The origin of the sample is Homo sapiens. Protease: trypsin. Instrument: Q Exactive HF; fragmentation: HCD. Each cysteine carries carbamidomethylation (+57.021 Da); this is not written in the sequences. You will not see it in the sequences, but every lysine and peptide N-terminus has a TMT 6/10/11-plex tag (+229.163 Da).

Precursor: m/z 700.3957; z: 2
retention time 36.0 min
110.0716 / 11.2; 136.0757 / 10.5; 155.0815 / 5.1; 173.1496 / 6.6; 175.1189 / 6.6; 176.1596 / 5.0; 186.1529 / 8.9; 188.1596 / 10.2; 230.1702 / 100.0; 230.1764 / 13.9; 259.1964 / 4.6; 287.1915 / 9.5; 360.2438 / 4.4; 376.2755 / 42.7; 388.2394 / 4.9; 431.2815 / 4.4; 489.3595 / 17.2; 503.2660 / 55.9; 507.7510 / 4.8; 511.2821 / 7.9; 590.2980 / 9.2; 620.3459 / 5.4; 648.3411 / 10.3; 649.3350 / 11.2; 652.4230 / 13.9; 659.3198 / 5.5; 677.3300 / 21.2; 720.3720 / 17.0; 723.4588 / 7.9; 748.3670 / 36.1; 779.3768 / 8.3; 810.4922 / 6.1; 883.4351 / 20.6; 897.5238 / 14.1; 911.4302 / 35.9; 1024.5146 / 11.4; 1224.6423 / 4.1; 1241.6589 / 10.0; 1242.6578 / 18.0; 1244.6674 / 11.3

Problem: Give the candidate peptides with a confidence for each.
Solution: GTDSSAYIK (high)

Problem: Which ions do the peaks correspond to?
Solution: cleaved tag at 230.1702; b3 at 503.2660; y1 at 376.2755; b6 at 748.3670; b7 at 911.4302; b5 at 677.3300; a7 at 883.4351; y2 at 489.3595; a6 at 720.3720; y6 at 897.5238; y3 at 652.4230; b8 at 1024.5146; a5 at 649.3350; immonium Y at 136.0757; b1 at 287.1915; b4 at 590.2980; y4 at 723.4588; y5 at 810.4922; b5-H2O at 659.3198; b2 at 388.2394; a1 at 259.1964; a2 at 360.2438

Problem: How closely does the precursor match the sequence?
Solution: Calculated m/z 700.3953 implies an error of +0.6 ppm.